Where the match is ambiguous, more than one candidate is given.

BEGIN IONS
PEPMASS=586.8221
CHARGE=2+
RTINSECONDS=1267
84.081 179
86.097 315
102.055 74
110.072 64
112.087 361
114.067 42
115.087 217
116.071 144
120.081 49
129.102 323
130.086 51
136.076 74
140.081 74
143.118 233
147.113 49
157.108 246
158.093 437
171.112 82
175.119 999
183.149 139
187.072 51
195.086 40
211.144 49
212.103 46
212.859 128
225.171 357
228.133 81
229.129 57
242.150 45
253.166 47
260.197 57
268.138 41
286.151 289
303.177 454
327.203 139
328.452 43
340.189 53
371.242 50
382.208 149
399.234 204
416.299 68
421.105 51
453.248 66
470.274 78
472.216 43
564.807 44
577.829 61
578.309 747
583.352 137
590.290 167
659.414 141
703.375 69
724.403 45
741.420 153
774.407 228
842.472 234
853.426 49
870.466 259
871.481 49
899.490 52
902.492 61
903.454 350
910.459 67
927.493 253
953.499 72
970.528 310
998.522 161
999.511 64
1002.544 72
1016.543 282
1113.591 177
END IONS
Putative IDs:
1. RLEALTGEGAR | possible, 50%
2. RIEALTGEGAR | possible, 50%
Fragment assignments under the best match:
ion	m/z
L/I immonium	86.097
E immonium	102.055
R-NH3 immonium	112.087
y(1)-H2O+	157.108
y(1)-NH3+	158.093
y(1)+	175.119
internal GE	187.072
y(2)-NH3+	229.129
b(2)-NH3+	253.166
y(3)-NH3+	286.151
y(3)+	303.177
a(3)+	371.242
b(3)-NH3+	382.208
b(3)+	399.234
b(4)-NH3+	453.248
b(4)+	470.274
y(5)-NH3+	472.216
parent-NH3++	578.309
b(5)+	583.352
y(6)+	590.290
y(7)+	703.375
b(7)-NH3+	724.403
b(7)+	741.420
y(8)+	774.407
a(8)+	842.472
b(8)-NH3+	853.426
b(8)+	870.466
a(9)+	899.490
y(9)+	903.454
b(9)-NH3+	910.459
b(9)+	927.493
a(10)+	970.528
b(10)+	998.522
y(10)-NH3+	999.511
y(10)+	1016.543

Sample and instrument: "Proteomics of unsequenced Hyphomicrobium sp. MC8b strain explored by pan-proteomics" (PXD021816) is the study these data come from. The sample originates from Hyphomicrobium sp. MC8b. Recorded for this sample: strain: MC8b; material: cells; medium: mineral minimal medium; time: exponential phase; genome: PRJEB40967. enzyme=trypsin. Recorded on Q Exactive HF.